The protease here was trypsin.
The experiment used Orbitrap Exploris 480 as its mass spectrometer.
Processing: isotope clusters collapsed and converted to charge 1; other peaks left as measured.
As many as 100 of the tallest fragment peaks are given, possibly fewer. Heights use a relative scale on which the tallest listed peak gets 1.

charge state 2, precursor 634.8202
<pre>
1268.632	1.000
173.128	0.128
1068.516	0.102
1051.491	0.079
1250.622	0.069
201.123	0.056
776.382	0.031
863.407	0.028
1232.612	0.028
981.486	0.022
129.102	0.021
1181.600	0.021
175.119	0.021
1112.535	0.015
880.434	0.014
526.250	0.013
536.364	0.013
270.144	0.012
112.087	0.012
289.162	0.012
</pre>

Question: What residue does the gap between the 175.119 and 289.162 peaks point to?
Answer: gap=114.043; residue=asparagine (N); residue mass=114.043

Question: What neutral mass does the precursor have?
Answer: 1267.626 Da, calculated as (m/z − 1.00728) × 2.

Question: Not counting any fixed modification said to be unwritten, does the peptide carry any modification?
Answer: Negative.

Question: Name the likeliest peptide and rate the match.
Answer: SISTSGGSFRNR 99%

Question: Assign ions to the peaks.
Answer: 112.087 (R-NH3 immonium), 173.128 (a2), 175.119 (y1), 201.123 (b2), 270.144 (b3-H2O), 289.162 (y2), 526.250 (y10-NH3++), 776.382 (y7-NH3), 863.407 (y8-NH3), 880.434 (y8), 981.486 (y9), 1051.491 (y10-NH3), 1068.516 (y10), 1181.600 (y11), 1268.632 (precursor)

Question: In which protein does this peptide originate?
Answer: Keratin, type II cytoskeletal 5 (KRT5, P13647), residues 75 to 86.

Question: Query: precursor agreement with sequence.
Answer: The calculated m/z equals 634.8207; accordingly, the error equals -0.8 ppm.